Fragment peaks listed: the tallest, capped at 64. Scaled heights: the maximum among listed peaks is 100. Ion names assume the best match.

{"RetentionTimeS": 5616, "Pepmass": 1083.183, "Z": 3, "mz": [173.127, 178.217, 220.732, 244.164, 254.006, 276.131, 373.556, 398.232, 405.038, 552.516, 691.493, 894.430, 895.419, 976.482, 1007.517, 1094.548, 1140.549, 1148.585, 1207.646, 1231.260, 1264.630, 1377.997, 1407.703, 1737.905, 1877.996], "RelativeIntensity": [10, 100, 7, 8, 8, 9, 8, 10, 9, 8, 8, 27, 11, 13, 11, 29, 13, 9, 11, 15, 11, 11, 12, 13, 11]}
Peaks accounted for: y9 (1094.548) | y7 (894.430) | y12 (1407.703) | y8 (1007.517) | y10 (1207.646)
Likeliest peptide: QDGK(gg)YFTQGNC(cam)VNLTEALSLYEEQLGR
Probability correct: 0.60
Neutral mass: 3246.527 Da

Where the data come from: Source organism: Homo sapiens. Sample details: strain: HEK293T; material: cells; genotype: mysterin RING finger mutant (H4014N) overexpression; extract: K-ε-GG ubiquitin remnant peptide enrichment. The proteins had been digested by trypsin. Fragment spectra were generated by HCD and measured on Orbitrap Fusion Lumos.